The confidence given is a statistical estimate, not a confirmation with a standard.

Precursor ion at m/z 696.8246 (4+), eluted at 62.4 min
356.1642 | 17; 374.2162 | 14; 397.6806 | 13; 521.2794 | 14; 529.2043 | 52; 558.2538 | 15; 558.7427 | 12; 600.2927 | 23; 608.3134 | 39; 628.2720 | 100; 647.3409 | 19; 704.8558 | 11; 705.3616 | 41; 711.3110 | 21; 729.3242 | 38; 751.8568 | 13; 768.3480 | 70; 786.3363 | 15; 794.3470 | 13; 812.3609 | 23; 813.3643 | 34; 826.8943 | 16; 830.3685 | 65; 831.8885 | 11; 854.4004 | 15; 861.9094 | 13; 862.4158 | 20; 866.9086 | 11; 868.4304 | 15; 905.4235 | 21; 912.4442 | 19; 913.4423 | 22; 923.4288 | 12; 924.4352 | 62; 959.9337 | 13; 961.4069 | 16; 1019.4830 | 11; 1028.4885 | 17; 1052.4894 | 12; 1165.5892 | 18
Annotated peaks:
374.2162: y3
521.2794: y4
608.3134: y5
768.3480: y6
924.4352: y8
1052.4894: y9
1165.5892: y10
647.3409: y11²⁺
704.8558: y12²⁺
861.9094: y15²⁺
912.4442: y16²⁺
1028.4885: y18²⁺
529.2043: b4
628.2720: b5
729.3242: b6
830.3685: b7
961.4069: b8
866.9086: b15²⁺
1019.4830: y18-H2O²⁺
711.3110: b6-H2O
356.1642: b6-H2O²⁺
812.3609: b7-H2O
558.2538: b10-H2O²⁺
862.4158: y15²⁺ M+1
Peptide call: HEDFVTTMTANEDKIQGVC[Carbamidomethyl]SFAQR
Conf.: near certain, 99%
Error: +1.8 ppm; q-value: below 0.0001; Precursor neutral mass: 2783.269 Da; Order taken from the database: H1-F4, A10-E12, G17-V18, A22-R24

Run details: The sample material stems from Adineta vaga. Sample conditions: material: whole animal soluble protein extract. Digestion of the proteins employed trypsin. The mass spectrometer used for acquisition was timsTOF Pro.